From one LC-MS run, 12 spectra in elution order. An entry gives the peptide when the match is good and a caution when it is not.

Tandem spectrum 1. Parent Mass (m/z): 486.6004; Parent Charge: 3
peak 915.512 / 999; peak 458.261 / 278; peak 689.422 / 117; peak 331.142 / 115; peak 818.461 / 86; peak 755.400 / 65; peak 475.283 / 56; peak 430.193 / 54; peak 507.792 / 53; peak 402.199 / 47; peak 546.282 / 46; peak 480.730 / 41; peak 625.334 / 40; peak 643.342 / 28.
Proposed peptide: IASGDVPETIE(+14.02)GKK 0.20; else IASGDVPETIEGK(+14.02)K 0.15
Peak labels, taking the likeliest candidate:
458.261	y8^2
475.283	y4
507.792	y9^2
689.422	y6
818.461	y7
915.512	y8

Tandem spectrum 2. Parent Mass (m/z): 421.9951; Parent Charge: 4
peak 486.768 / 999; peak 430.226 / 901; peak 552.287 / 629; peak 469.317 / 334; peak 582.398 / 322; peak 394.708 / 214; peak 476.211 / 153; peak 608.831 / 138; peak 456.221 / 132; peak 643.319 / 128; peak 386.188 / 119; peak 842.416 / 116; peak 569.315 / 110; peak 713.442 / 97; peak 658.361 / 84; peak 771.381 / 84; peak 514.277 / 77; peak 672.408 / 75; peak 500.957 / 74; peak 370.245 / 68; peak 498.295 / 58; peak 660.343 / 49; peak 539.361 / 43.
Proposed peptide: AIK(+57.02)VIMLAQEEARR 0.45; else (+57.02)-AIKVIMLAQEEARR 0.25
Peak labels, taking the likeliest candidate:
370.245	b3
386.188	y6-NH3^2
394.708	y6^2
430.226	y7^2
469.317	b4
486.768	y8^2
500.957	y12^3
514.277	y4-NH3
552.287	y9^2
569.315	b10-NH3^2
582.398	b5
608.831	y10^2
643.319	y5-NH3
658.361	y11^2
660.343	y5
713.442	b6
771.381	y6-NH3
842.416	y7-NH3

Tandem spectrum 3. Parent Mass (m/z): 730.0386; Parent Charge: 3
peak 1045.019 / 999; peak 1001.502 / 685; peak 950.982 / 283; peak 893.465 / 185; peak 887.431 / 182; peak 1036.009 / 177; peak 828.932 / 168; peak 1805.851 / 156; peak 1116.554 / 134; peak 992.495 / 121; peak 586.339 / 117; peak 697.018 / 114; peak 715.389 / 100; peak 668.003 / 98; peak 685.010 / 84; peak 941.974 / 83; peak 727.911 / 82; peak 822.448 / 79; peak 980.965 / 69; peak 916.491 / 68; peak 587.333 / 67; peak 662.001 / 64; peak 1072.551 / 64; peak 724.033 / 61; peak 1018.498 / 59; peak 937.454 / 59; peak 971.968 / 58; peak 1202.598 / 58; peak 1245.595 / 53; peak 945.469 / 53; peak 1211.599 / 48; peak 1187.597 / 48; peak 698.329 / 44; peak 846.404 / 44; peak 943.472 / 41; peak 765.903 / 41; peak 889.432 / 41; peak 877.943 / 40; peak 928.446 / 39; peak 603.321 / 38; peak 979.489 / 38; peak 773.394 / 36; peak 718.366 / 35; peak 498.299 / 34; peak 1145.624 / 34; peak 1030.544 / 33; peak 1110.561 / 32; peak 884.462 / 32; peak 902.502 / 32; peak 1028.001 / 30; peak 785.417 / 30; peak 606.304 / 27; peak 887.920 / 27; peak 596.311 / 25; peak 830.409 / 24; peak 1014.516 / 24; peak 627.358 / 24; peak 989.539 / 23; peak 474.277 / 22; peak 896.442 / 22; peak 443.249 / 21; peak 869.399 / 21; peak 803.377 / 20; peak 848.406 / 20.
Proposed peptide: VSTDESDRLLK(+57.02)MEETLHK 0.75
Peak labels:
498.299	y4
627.358	y5
668.003	y16^3
697.018	y17^3
724.033	precursor-H2O^3
727.911	y11^2
785.417	y12^2
828.932	y13^2
884.462	y14-H2O^2
887.431	y7
887.920	b15-NH3^2
893.465	y14^2
896.442	b15^2
941.974	y15-H2O^2
950.982	y15^2
992.495	y16-H2O^2
1001.502	y16^2
1036.009	y17-H2O^2
1045.019	y17^2
1072.551	y8
1116.554	b10

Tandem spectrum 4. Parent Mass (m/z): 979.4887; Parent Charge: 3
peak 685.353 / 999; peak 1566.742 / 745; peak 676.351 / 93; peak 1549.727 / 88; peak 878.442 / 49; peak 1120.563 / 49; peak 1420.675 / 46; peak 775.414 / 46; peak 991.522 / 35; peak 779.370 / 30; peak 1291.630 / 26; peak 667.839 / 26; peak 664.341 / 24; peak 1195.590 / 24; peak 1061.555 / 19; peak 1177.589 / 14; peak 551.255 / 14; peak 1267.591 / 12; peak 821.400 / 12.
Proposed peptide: unknown

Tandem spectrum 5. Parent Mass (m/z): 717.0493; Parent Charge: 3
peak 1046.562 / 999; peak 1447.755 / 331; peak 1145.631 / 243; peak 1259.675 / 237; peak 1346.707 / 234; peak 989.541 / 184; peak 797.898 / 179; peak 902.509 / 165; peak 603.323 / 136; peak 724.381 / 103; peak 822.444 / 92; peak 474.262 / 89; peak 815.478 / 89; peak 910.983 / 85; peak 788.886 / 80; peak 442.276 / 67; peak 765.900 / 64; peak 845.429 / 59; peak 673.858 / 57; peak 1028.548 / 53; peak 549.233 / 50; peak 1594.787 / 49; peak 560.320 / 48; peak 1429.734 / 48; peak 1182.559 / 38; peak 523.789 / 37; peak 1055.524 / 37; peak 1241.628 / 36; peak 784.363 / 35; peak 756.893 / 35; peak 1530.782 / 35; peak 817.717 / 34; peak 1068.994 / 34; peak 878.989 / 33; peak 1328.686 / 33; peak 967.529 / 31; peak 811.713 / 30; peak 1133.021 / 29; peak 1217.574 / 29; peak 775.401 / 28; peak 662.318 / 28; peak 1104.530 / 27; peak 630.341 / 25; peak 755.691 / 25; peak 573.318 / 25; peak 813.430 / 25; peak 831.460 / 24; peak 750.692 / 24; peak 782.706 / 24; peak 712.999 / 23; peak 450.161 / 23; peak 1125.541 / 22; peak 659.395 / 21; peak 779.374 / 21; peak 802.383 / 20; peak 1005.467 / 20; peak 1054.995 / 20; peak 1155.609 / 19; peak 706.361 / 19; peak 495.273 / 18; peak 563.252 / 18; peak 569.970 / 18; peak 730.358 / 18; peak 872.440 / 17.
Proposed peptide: NTLLIM(+15.99)TSNVGSSVIEK(+57.02)GGR 0.55; else NTLLIM(+15.99)TSNVGSSVIE(+57.02)KGGR 0.20
Peak labels, taking the likeliest candidate:
495.273	y9^2
523.789	y10^2
573.318	y11^2
603.323	y5
630.341	y12^2
673.858	y13^2
724.381	y14^2
765.900	y15-CH4SO^2
797.898	y15^2
815.478	y7
845.429	y16-H2O^2
878.989	y17-CH4SO^2
902.509	y8
910.983	y17^2
967.529	y18^2
989.541	y9
1028.548	y10-H2O
1046.562	y10
1145.631	y11
1259.675	y12
1328.686	y13-H2O
1346.707	y13
1429.734	y14-H2O
1447.755	y14
1594.787	y15

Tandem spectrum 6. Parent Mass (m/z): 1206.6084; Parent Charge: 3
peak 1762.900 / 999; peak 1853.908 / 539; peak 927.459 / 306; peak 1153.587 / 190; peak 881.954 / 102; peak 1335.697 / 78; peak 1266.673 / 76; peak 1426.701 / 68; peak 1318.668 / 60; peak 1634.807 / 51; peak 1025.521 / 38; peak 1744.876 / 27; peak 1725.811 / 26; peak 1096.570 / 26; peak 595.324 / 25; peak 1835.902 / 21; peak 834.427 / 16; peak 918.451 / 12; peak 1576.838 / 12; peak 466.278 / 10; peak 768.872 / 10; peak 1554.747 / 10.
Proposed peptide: unknown

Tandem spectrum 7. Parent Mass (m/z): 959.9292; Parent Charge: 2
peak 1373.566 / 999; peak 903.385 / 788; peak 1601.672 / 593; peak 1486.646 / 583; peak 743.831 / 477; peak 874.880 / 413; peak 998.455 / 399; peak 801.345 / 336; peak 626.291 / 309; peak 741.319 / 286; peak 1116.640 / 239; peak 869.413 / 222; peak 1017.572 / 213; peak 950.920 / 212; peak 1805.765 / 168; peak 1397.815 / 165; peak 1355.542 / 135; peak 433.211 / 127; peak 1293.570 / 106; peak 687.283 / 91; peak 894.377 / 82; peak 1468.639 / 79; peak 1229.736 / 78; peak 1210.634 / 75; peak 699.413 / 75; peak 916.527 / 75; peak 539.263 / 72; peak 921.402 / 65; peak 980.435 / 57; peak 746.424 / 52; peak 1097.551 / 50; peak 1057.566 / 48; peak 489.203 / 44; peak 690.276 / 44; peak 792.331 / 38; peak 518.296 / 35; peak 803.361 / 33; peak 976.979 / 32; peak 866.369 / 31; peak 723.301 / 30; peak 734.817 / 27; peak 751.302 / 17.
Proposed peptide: IGFDLD(-18.01)YDEKDSSYNR 0.45; else IGFDLDYD(-18.01)EKDSSYNR 0.45
Peak labels, taking the likeliest candidate:
433.211	b4
489.203	DLD(-18.01)Y internal
539.263	y4
626.291	y5
687.283	y11^2
723.301	y6-H2O
734.817	y12-H2O^2
741.319	y6
743.831	y12^2
792.331	y13-H2O^2
801.345	y13^2
866.369	y14-NH3^2
869.413	y7
874.880	y14^2
894.377	y15-H2O^2
903.385	y15^2
921.402	b8
950.920	precursor-H2O^2
980.435	y8-H2O
998.455	y8
1293.570	b11
1355.542	y11-H2O
1373.566	y11
1468.639	y12-H2O
1486.646	y12
1601.672	y13
1805.765	y15

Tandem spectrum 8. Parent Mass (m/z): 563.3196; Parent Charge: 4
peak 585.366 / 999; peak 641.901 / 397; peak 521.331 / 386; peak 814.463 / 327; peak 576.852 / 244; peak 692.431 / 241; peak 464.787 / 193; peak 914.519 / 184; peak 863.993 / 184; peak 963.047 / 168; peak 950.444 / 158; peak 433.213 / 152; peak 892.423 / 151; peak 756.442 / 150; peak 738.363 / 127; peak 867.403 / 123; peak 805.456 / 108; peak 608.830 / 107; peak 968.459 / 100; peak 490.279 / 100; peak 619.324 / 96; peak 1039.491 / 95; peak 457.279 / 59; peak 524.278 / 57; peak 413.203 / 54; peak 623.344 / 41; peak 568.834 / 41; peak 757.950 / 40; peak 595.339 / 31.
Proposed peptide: VPEPTVDETIQILK(+57.02)GLRER 0.50; else VPEPTVDETIQILKGLRE(+57.02)R 0.20
Peak labels, taking the likeliest candidate:
413.203	PTVD internal
464.787	y7^2
521.331	y8^2
524.278	b5
576.852	y9-NH3^2
585.366	y9^2
623.344	b6
641.901	y10^2
692.431	y11^2
738.363	b7
805.456	y13-H2O^2
814.463	y13^2
863.993	y14^2
867.403	b8
914.519	y15^2
950.444	b9-H2O
963.047	y16^2
968.459	b9

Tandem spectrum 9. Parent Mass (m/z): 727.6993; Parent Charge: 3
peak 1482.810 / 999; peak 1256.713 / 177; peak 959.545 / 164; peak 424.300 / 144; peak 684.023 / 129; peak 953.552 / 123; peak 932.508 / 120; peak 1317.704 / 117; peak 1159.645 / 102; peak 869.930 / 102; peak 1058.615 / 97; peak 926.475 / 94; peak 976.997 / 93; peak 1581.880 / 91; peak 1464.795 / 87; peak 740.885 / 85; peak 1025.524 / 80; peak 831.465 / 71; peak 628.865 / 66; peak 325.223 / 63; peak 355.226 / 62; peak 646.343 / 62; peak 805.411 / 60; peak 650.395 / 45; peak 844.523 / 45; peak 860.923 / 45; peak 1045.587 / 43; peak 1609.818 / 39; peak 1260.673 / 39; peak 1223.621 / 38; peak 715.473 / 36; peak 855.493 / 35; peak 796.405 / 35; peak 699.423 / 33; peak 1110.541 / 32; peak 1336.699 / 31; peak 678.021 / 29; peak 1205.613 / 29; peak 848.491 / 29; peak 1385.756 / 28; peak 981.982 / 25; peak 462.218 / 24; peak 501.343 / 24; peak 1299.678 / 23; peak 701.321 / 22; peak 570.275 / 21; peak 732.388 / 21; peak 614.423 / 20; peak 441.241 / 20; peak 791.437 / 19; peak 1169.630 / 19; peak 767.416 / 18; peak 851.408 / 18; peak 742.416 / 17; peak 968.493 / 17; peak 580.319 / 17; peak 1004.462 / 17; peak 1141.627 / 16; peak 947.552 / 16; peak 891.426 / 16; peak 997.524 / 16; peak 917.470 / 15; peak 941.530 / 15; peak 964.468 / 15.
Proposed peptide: MPTLEEYGTNLTK(+57.02)LAEEGK 0.90
Precursor mass error: +4.1 ppm; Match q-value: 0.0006; Residues whose order the peaks leave open: L14-A15, E16-K19
Peak labels:
462.218	y4
570.275	PTLEE internal
580.319	y10^2
646.343	y6
684.023	y18^3
701.321	b6
740.885	y13^2
796.405	y14-H2O^2
805.411	y14^2
831.465	y7
860.923	y15-H2O^2
869.930	y15^2
917.470	y16-H2O^2
926.475	y16^2
932.508	y8
968.493	y17-NH3^2
976.997	y17^2
1025.524	y18^2
1045.587	y9
1141.627	y10-H2O
1159.645	y10
1260.673	y11
1299.678	y12-H2O
1317.704	y12
1609.818	y14

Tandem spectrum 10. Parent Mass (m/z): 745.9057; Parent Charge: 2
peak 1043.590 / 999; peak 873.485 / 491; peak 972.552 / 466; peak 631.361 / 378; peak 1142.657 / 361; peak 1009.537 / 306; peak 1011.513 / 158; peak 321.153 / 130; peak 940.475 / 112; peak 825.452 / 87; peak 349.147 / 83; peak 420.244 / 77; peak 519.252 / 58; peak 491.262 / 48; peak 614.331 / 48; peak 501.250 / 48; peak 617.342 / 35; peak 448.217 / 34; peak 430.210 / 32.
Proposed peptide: GSGFVAVEIPFTPR(+14.02) 0.35
Peak labels:
349.147	b4
430.210	b5-H2O
448.217	b5
491.262	a6
501.250	b6-H2O
519.252	b6
614.331	y5-NH3
631.361	y5
873.485	y7
972.552	y8
1043.590	y9
1142.657	y10

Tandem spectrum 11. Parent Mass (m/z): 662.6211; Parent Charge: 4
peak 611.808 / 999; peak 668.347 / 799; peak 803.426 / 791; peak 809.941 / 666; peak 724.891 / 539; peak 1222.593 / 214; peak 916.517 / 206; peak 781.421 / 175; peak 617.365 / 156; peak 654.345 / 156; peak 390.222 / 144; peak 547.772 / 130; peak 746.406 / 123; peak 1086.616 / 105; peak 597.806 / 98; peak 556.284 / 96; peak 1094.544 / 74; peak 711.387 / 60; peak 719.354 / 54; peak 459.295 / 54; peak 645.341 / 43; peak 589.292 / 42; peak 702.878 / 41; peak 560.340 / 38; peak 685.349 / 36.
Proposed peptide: RLGHN(-17.03)FVGTEQILLGLIGEGTGIAAK 0.35
Peak labels:
459.295	y5
547.772	b10^2
560.340	y6
611.808	b11^2
617.365	y7
668.347	b12^2
724.891	b13^2
746.406	y8
781.421	b14^2
803.426	y9
809.941	b15^2
916.517	y10
1086.616	y12
1094.544	b10
1222.593	b11

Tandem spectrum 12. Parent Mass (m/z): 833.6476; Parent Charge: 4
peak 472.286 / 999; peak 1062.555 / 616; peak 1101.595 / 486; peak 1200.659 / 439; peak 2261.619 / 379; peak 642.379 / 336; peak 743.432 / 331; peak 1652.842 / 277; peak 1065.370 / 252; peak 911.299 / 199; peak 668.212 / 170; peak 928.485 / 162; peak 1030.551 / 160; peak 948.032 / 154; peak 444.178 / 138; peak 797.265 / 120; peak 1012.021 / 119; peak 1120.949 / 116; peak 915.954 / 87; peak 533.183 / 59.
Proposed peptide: AENEAEEGGPTVTESDIQHIVATWTGIPVEK + an aluminium ion in place of three protons (+23.958 Da) (site open) 0.40
Peak labels:
444.178	b4
642.379	y6
668.212	b6
743.432	y7
797.265	b7
911.299	b9
1012.021	y18^2
1030.551	y9
1062.555	y19^2
1101.595	y10
1200.659	y11

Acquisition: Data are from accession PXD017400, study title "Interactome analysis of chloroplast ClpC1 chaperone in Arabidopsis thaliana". The analysed material came from Arabidopsis thaliana. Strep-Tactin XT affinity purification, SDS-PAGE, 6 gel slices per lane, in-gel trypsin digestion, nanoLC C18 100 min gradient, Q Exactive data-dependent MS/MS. The sample: material: rosette leaf, StrepTactin affinity eluate. Peptides were generated by digestion with trypsin. Which instrument? Q Exactive.